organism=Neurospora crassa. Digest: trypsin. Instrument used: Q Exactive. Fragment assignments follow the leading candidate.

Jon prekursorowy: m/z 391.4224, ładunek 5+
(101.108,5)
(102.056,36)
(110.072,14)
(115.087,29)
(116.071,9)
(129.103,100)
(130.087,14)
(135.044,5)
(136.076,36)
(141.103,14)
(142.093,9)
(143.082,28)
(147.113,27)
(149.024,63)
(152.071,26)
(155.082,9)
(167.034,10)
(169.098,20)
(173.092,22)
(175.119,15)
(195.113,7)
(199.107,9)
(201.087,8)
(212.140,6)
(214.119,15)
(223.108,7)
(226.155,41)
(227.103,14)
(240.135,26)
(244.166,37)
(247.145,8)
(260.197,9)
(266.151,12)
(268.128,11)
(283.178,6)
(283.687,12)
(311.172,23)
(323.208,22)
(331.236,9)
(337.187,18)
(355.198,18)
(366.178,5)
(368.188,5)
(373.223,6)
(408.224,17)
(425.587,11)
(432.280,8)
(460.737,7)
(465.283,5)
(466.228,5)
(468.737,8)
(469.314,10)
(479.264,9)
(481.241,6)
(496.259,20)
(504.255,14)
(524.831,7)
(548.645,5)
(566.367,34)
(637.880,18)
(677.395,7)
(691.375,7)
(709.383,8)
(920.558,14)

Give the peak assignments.
147.113 -> y1, 244.166 -> y2, 469.314 -> y4, 566.367 -> y5, 283.687 -> y5 2+, 920.558 -> y8, 524.831 -> y9 2+, 637.880 -> y11 2+, 425.587 -> y11 3+, 143.082 -> b2, 214.119 -> b3, 311.172 -> b4, 408.224 -> b5, 479.264 -> b6, 129.103 -> y1-H2O, 130.087 -> y1-NH3, 226.155 -> y2-H2O, 677.395 -> y6-H2O, 115.087 -> a2, 283.178 -> a4, 240.135 -> int. AAP, 266.151 -> int. APP, 323.208 -> int. PPK, 337.187 -> int. AAPP, 355.198 -> int. PEK, 466.228 -> int. PPAAE, 101.108 -> imm. K, 102.056 -> imm. E

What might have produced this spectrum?
AAAPPAAEPEKPKEPPKPK
Chance of being right: 99%

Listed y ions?
y1, y2, y4, y5, y8, y9 and y11.

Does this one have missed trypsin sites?
Missed sites: 1, after K13.

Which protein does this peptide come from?
NTF2 and RRM domain-containing protein (NCU07574, Q7S118), residues 290 to 308.

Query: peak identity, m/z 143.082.
The peak at m/z 143.082 comes from b2, that is, the first 2 residues (AA), charge 1+.